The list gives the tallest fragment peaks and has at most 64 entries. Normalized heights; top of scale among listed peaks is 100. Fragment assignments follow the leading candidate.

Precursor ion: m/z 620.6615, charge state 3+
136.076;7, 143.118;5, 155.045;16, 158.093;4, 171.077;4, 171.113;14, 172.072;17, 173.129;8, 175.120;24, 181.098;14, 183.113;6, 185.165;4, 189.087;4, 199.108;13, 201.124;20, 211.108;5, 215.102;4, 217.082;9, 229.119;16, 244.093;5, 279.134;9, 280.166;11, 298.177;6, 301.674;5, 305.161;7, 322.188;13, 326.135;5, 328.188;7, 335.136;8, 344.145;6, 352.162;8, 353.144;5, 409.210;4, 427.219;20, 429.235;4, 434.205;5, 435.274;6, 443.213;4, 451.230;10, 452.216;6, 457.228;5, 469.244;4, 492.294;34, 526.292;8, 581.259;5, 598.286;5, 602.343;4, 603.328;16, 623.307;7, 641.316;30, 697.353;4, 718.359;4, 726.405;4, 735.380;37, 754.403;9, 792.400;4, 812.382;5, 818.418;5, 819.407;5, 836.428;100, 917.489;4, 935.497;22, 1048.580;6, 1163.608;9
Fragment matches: y1 175.120, y2 322.188, y3 435.274, y4 492.294, y6 735.380, y7 836.428, y8 935.497, y9 1048.580, y10 1163.608, b2 172.072, b5 469.244, b6 598.286, b7 697.353, b8 812.382, y1-17 158.093, y2-17 305.161, y5-17 603.328, y6-17 718.359, y7-18 818.418, y7-17 819.407, y8-18 917.489, b2-17 155.045, b4-18 352.162, b4-17 353.144, b5-18 451.230, b5-17 452.216, b6-17 581.259, internal-GL-28 143.118, internal-GL 171.113, internal-TV-28 173.129, internal-PT-18 181.098, internal-TV-18 183.113, internal-TD-28 189.087, internal-PT 199.108, internal-TV 201.124, internal-VE-18 211.108, internal-VD 215.102, internal-TD 217.082, internal-VE 229.119, internal-DQ 244.093, internal-PTV-18 280.166, internal-PTV 298.177, internal-EVD-18 326.135, internal-VEV 328.188, internal-EVD 344.145, internal-PTVE 427.219, internal-TVEV 429.235, internal-VEVD 443.213, internal-EVDL 457.228, internal-PTVEV 526.292, internal-PTVEVD 641.316
Potential peptides:
1. GNPTVEVDLVTDQGLFR [almost certain, 99%]
Chemical formula: C81H130N22O28; Share of listed intensity explained: 89%; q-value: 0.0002; Residues whose order the peaks leave open: G1-N2, P3-V5, D12-Q13

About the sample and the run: Protease for the digest: trypsin. Mass spectrometer: Q Exactive HF.